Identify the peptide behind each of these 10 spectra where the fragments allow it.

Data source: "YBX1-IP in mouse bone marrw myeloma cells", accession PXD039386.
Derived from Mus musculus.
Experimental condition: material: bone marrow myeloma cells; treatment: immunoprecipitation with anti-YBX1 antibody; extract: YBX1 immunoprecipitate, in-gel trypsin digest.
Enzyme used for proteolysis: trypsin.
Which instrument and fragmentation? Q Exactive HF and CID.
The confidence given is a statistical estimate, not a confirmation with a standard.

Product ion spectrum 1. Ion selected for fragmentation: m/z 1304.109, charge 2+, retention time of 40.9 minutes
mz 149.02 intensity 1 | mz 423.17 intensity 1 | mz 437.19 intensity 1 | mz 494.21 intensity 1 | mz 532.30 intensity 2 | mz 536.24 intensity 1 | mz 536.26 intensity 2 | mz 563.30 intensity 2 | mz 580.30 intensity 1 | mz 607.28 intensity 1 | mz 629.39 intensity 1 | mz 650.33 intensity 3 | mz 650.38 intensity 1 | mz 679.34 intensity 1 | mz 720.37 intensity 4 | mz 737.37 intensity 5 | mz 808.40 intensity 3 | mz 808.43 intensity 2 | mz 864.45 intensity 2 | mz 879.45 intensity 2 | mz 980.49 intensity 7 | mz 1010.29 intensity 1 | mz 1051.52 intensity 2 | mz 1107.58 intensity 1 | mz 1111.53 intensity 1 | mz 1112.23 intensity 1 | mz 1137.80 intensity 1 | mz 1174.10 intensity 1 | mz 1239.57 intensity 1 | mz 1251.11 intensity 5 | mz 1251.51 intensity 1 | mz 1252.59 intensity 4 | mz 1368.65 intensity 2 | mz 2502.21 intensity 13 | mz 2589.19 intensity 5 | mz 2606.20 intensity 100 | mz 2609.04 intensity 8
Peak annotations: 563.30 -> y5, 650.33 -> y6, 737.37 -> y7, 808.40 -> y8, 879.45 -> y9, 980.49 -> y10, 1051.52 -> y11, 1368.65 -> y13, 437.19 -> b3, 536.26 -> b4, 607.28 -> b5, 720.37 -> b6, 1111.53 -> b9, 1239.57 -> b10
Leading candidate: LC[+57.0215]YVALDFEQE[+57.0215]MATAASSSSLEK - 45%; or LC[+57.0215]YVALDFEQEM[+57.0215]ATAASSSSLEK - 30%
The peaks do not settle the modification site.

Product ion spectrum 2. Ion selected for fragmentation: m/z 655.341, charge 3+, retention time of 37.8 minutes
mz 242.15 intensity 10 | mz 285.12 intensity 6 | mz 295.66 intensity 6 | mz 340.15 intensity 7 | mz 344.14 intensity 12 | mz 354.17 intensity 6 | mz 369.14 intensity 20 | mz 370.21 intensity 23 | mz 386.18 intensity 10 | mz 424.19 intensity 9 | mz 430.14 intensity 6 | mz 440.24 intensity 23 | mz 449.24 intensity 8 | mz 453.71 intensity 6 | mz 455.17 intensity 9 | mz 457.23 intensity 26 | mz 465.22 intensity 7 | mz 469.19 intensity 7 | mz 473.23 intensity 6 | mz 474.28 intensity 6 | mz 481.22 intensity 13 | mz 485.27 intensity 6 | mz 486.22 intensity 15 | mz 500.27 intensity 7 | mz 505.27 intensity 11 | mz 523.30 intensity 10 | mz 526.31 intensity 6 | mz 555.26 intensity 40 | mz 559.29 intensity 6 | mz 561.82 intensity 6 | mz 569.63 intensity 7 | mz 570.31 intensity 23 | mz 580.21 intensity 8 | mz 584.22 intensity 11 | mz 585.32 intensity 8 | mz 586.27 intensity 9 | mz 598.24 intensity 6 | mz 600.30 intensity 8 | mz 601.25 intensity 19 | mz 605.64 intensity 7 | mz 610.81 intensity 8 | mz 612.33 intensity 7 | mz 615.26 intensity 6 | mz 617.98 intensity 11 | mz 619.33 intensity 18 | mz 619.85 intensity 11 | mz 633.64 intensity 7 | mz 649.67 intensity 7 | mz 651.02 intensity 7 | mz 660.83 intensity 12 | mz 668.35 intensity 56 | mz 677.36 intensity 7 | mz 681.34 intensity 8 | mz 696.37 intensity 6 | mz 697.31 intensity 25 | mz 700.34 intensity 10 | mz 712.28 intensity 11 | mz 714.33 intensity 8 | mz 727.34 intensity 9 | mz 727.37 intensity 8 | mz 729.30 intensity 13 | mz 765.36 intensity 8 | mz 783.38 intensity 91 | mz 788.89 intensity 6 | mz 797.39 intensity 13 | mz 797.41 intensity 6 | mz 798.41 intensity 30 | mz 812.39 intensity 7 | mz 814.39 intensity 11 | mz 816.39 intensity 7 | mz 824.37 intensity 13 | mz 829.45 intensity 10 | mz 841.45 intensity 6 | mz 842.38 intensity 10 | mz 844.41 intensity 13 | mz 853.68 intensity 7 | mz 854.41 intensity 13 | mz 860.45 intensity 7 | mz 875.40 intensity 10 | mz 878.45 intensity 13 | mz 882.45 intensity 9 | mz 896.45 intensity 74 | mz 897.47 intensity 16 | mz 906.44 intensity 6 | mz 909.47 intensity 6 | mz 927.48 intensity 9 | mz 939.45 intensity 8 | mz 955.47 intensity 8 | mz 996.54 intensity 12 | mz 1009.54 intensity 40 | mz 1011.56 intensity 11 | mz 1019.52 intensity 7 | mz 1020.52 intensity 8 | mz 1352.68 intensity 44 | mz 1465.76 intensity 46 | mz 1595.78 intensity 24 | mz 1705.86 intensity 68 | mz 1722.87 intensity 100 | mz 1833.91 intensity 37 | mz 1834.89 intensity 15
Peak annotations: -
Leading candidate: not identified

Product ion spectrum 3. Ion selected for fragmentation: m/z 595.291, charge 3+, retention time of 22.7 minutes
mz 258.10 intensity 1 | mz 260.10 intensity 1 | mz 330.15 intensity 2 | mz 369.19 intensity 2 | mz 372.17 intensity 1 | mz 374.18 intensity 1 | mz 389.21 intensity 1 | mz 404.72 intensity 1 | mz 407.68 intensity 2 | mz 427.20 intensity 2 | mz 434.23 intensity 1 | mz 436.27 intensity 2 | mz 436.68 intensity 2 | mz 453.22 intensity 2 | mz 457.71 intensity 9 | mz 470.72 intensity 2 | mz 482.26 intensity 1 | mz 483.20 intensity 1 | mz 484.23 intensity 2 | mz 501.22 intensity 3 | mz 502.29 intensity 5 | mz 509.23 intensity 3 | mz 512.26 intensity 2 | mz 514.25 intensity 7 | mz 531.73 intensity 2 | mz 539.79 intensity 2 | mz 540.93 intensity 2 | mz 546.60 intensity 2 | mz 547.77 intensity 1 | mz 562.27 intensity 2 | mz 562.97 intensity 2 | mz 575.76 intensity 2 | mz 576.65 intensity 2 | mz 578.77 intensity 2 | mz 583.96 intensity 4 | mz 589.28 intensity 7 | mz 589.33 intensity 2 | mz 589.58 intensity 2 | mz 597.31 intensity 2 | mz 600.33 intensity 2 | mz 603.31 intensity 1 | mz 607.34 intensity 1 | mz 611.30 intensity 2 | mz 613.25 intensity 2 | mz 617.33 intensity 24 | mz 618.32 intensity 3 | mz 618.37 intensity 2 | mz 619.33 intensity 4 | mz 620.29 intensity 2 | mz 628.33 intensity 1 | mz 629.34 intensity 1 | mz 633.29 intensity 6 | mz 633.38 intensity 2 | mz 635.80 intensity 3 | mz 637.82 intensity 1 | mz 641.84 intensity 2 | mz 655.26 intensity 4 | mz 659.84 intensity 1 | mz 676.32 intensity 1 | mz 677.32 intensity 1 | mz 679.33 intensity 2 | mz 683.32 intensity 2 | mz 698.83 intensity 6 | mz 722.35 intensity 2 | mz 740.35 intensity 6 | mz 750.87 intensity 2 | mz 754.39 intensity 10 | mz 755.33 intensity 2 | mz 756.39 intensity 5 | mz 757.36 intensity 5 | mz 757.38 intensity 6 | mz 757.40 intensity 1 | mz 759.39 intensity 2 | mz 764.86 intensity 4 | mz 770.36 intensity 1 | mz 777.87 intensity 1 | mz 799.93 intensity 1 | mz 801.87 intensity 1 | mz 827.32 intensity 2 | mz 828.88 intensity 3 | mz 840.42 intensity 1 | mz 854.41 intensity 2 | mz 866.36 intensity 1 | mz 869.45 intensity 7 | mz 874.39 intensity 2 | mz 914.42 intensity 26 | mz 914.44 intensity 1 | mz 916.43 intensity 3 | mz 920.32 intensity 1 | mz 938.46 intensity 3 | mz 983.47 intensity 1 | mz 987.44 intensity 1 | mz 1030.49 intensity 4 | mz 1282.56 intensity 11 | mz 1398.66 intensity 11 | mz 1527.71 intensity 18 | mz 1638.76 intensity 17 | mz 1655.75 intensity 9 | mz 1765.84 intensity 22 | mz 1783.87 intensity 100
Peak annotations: 389.21 -> y3, 502.29 -> y4, 617.33 -> y5, 754.39 -> y6, 914.42 -> y7, 457.71 -> y7++, 514.25 -> y8++, 578.77 -> y9++, 1398.66 -> y11, 1527.71 -> y12, 1655.75 -> y13, 628.33 -> b5, 757.38 -> b6, 1030.49 -> b8, 1282.56 -> b10, 1638.76 -> y13-NH3, 482.26 -> b4-NH3, 611.30 -> b5-NH3, 740.35 -> b6-NH3, 575.76 -> b9-NH3++, 633.29 -> b10-NH3++, 589.28 -> precursor-H2O+++, 1783.87 -> precursor, 372.17 -> int(ELE), 501.22 -> int(ELEE)
Leading candidate: KQELEEIC[+57.0215]HDLE[+14.0157]AR - 80%; or KQELEEIC[+57.0215]HDLEAR[+14.0157] - 10%
The peaks do not settle the modification site.
Protein's organism: Mus musculus

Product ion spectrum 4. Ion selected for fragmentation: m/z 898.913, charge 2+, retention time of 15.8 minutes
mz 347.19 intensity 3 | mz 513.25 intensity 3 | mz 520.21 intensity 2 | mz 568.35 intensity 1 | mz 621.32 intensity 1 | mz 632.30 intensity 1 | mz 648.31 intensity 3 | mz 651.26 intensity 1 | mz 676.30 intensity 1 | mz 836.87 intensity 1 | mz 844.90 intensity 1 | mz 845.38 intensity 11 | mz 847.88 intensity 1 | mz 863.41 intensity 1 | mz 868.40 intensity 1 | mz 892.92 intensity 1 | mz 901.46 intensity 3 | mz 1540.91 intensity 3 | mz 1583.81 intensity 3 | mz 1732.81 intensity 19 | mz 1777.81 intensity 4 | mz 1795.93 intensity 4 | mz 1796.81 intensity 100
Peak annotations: 347.19 -> y3, 648.31 -> y6, 520.21 -> b4, 676.30 -> b6, 1796.81 -> precursor
Leading candidate: KM[+15.9949]EDGVGC[+71.0371]LETAEEAK - 35%

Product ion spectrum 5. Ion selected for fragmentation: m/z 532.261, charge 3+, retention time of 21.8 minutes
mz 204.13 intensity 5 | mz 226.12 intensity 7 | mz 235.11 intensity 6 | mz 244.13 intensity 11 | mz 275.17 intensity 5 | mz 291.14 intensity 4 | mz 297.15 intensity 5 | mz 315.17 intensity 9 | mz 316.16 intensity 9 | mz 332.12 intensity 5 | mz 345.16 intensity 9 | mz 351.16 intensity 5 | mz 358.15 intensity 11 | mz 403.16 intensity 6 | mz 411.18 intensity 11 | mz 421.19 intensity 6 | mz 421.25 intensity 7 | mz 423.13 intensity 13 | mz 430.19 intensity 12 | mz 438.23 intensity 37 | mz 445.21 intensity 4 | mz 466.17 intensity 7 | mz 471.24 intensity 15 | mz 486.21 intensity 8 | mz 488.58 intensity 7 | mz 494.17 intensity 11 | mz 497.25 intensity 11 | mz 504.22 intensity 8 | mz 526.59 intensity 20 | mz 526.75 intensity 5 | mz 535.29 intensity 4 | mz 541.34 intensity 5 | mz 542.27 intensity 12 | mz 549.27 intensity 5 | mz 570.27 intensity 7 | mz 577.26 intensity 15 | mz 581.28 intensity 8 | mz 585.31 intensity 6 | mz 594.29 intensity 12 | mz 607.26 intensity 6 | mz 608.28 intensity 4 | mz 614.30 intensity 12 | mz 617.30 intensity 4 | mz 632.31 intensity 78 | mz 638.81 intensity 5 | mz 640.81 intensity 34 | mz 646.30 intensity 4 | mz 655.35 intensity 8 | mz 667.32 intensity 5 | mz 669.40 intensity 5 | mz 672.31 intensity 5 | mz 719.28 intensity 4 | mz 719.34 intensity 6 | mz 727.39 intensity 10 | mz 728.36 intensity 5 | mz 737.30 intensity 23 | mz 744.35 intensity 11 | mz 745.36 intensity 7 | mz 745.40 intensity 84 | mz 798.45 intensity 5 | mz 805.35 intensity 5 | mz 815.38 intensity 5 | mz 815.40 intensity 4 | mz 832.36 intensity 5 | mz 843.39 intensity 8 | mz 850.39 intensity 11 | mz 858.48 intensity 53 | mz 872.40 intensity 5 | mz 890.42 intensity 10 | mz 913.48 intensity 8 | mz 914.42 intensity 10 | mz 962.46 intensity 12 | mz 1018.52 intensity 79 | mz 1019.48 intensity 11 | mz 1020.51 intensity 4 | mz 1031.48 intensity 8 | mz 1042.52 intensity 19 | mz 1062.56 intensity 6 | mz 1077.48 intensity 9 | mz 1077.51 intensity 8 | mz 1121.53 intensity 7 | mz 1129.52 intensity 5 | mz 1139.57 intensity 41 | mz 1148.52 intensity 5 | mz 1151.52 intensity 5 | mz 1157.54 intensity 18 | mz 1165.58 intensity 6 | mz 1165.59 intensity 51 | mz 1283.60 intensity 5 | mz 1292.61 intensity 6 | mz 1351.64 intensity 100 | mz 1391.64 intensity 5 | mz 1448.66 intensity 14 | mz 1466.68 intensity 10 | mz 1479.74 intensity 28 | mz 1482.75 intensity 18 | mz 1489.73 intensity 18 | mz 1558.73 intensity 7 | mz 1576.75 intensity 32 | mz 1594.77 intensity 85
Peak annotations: 204.13 -> y2, 275.17 -> y3, 438.23 -> y4, 632.31 -> y5, 745.40 -> y6, 858.48 -> y7, 1018.52 -> y8, 1165.58 -> y9, 640.81 -> y10++, 1351.64 -> y11, 1479.74 -> y12, 244.13 -> b2, 315.17 -> b3, 430.19 -> b4, 577.26 -> b5, 737.30 -> b6, 1157.54 -> b9, 1391.64 -> b11, 1448.66 -> b12, 667.32 -> y11-H2O++, 226.12 -> b2-H2O, 719.28 -> b6-H2O, 832.36 -> b7-H2O, 570.27 -> b9-H2O++, 549.27 -> a5, 526.59 -> precursor-NH3+++, 1594.77 -> precursor, 235.11 -> int(YA), 358.15 -> int(H[+57.0215]Y), 421.19 -> int(FC[+57.0215]I), 421.25 -> int(IIH[+57.0215]), 423.13 -> int(DFC[+57.0215]), 471.24 -> int(IH[+57.0215]Y), 486.21 -> int(H[+57.0215]YAG), 494.17 -> int(ADFC[+57.0215]), 542.27 -> int(IH[+57.0215]YA), 581.28 -> int(C[+57.0215]IIH[+57.0215])
Leading candidate: DKADFC[+57.0215]IIH[+57.0215]YAGK - 90%
Elemental formula: C71H107N19O21S

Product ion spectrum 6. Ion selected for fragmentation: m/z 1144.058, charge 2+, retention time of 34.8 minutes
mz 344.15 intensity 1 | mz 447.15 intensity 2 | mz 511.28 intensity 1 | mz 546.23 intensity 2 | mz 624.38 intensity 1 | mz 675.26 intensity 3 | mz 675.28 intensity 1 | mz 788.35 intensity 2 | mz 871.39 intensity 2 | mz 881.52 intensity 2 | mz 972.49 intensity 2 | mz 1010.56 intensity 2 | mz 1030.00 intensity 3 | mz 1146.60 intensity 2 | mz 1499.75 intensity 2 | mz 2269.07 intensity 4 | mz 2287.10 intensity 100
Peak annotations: 624.38 -> y5, 881.52 -> y8, 1010.56 -> y9, 1499.75 -> y13, 972.49 -> y17++, 1030.00 -> y18++, 344.15 -> b3, 546.23 -> b5, 675.26 -> b6, 788.35 -> b7, 871.39 -> b8-H2O, 2287.10 -> precursor
Leading candidate: VEDMAELTC[+57.0215]LN[+0.9840]EASVLHNLK - 85%
Elemental formula: C96H159N25O35S2

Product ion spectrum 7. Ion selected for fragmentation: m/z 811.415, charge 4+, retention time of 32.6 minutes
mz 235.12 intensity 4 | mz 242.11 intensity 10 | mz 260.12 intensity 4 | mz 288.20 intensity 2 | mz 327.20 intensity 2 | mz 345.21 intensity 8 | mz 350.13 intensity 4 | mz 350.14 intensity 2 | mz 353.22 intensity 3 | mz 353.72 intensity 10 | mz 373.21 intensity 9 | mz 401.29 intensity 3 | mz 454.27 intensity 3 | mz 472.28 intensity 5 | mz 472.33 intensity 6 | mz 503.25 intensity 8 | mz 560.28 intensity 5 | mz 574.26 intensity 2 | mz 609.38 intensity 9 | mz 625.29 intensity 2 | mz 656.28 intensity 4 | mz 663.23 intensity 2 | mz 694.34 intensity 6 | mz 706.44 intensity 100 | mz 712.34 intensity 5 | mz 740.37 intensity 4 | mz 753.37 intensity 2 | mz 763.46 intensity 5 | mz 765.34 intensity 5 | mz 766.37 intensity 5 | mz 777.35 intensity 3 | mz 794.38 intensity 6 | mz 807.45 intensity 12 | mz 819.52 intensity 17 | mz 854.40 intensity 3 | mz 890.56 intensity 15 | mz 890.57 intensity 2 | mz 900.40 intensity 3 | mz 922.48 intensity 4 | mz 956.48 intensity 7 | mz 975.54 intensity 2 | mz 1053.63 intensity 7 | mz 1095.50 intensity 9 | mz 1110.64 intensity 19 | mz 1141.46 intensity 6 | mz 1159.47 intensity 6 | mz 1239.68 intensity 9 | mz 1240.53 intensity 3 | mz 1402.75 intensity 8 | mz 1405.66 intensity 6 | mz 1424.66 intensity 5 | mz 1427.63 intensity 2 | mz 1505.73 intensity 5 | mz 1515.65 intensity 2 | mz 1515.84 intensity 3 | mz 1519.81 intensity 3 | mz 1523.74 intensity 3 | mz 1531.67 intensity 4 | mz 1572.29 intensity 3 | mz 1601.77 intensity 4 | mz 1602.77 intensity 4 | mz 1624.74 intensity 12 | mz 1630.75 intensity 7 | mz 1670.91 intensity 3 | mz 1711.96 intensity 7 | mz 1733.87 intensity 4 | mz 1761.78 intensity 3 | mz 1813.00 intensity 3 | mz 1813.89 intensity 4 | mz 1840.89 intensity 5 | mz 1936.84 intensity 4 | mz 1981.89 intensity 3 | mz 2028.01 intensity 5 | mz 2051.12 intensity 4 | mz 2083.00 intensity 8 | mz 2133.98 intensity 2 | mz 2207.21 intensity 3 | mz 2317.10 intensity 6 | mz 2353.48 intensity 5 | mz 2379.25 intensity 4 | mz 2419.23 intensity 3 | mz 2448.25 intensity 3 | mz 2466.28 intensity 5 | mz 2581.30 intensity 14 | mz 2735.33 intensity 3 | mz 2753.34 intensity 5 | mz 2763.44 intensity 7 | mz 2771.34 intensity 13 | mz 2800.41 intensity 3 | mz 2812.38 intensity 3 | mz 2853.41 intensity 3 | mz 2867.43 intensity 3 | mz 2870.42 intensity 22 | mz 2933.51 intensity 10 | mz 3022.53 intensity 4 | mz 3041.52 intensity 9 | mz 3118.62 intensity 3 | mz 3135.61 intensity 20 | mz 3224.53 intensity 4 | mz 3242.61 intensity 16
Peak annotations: -
Leading candidate: not identified

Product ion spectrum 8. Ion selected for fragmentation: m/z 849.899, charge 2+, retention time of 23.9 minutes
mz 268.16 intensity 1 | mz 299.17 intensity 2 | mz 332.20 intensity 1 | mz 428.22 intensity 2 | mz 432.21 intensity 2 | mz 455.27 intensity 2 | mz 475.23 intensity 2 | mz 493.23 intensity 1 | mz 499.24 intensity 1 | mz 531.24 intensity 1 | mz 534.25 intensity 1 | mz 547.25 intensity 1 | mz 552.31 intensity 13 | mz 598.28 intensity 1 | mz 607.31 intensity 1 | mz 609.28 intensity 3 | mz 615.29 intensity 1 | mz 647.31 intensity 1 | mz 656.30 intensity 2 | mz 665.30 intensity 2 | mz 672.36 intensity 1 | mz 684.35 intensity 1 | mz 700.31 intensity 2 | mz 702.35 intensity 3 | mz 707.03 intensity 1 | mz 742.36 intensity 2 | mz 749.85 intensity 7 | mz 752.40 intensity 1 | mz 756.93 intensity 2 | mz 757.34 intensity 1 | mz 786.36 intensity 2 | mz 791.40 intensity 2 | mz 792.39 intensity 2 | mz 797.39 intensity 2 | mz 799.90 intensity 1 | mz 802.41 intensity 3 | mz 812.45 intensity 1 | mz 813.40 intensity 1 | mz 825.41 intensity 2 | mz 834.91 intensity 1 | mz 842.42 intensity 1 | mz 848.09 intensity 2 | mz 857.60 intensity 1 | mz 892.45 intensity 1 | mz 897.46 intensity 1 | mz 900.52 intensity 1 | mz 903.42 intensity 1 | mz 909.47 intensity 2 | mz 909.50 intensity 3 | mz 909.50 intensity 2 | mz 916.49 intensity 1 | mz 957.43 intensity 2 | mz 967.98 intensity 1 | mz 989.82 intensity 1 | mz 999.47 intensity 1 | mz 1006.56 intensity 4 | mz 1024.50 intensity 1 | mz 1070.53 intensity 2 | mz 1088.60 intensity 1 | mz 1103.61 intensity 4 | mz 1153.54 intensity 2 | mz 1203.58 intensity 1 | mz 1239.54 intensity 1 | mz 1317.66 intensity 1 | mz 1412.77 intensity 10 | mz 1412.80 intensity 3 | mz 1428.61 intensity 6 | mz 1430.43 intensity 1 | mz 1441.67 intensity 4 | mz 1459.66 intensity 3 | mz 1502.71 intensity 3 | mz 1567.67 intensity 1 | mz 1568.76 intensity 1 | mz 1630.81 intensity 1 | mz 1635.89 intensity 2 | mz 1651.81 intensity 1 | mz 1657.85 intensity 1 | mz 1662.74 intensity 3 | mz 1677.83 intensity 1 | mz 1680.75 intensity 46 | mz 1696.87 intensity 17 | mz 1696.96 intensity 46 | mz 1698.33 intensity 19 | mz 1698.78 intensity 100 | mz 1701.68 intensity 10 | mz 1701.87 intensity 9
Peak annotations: -
Leading candidate: no reliable match

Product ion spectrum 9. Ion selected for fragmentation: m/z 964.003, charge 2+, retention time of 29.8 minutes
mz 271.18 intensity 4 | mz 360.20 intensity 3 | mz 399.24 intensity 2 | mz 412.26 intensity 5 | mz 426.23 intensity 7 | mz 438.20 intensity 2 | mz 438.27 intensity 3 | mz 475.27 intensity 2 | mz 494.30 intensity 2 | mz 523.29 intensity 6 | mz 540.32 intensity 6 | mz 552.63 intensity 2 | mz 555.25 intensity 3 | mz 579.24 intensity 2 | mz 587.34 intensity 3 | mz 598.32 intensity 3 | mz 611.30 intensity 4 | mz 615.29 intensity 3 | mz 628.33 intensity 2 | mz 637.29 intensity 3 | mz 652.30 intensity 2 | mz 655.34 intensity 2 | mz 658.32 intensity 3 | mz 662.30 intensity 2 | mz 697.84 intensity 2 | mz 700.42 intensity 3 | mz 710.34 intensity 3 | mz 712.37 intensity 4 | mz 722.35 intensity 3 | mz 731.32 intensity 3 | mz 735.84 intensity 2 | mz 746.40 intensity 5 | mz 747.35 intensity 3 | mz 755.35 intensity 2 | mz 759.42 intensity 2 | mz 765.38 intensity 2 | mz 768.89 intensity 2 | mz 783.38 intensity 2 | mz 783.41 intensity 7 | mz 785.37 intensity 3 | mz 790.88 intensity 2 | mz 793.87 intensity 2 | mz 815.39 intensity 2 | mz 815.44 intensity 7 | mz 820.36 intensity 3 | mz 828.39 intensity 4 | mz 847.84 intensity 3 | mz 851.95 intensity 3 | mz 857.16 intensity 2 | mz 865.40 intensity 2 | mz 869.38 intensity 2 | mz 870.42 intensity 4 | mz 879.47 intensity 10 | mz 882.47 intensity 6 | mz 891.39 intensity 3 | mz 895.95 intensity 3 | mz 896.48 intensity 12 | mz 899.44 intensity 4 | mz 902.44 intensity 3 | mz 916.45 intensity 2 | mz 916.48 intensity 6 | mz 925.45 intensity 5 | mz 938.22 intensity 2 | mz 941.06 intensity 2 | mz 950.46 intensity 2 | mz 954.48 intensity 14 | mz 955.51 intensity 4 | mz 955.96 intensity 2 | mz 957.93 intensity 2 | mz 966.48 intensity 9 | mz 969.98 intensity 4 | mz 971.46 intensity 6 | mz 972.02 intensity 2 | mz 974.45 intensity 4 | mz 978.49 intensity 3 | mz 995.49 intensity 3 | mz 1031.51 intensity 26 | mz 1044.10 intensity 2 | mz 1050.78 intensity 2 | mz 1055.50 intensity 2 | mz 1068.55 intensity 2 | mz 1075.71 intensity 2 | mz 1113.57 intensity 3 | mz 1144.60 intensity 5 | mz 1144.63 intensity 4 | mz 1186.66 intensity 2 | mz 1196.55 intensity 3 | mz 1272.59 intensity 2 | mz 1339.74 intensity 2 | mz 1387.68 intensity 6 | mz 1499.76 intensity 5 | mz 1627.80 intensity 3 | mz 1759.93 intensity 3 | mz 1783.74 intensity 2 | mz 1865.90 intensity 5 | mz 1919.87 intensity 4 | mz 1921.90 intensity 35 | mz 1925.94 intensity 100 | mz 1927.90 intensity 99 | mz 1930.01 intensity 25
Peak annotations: 1031.51 -> y8, 1144.60 -> y9, 1387.68 -> y11, 540.32 -> b5, 655.34 -> b6, 783.41 -> b7, 896.48 -> b8, 399.24 -> y3-H2O, 523.29 -> b5-NH3, 765.38 -> b7-H2O, 879.47 -> b8-NH3, 271.18 -> a3
Leading candidate: ANLQIDQINTD[+57.0215]LNLER - 20%; or ANLQIDQINTDLNLE[+57.0215]R - 15%
The peaks do not settle the modification site.

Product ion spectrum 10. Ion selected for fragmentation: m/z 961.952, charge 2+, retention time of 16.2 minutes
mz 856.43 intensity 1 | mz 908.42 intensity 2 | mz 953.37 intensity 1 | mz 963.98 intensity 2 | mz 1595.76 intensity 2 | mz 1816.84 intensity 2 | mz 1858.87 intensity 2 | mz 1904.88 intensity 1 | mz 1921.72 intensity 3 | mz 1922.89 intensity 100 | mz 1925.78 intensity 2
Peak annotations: -
Leading candidate: no confident match